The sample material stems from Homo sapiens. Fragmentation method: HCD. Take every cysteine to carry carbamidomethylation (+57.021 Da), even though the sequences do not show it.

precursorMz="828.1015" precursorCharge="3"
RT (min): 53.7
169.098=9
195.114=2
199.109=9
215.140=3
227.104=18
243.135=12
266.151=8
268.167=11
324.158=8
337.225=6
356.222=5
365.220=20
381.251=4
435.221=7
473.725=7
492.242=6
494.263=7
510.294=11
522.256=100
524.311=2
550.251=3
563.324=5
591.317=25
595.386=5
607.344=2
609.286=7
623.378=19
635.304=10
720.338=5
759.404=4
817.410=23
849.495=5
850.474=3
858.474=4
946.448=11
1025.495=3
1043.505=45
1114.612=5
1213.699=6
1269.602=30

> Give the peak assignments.
435.221 y5+ | 550.251 y6+ | 946.448 y10+ | 473.725 y10++ | 1043.505 y11+ | 522.256 y11++ | 1269.602 y13+ | 635.304 y13++ | 817.410 y17++ | 243.135 b2+ | 356.222 b3+ | 524.311 b5+ | 623.378 b6+ | 1114.612 b11+ | 1213.699 b12+ | 1025.495 y11-H2O+ | 215.140 a2+ | 595.386 a6+ | 169.098 PA internal | 195.114 PP internal | 199.109 PE-CO internal | 227.104 PE internal | 266.151 PPA internal | 268.167 PAV internal | 324.158 PEP internal | 365.220 PAVP internal | 381.251 LPAV internal | 494.263 PAVPE internal | 591.317 PAVPEP internal | 609.286 PPEGLD internal

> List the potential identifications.
LELPAVPEPPAVPEPPEGLDSGSGK, 99%

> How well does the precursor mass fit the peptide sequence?
m/z calculated: 828.0952. Resulting error: +7.6 ppm.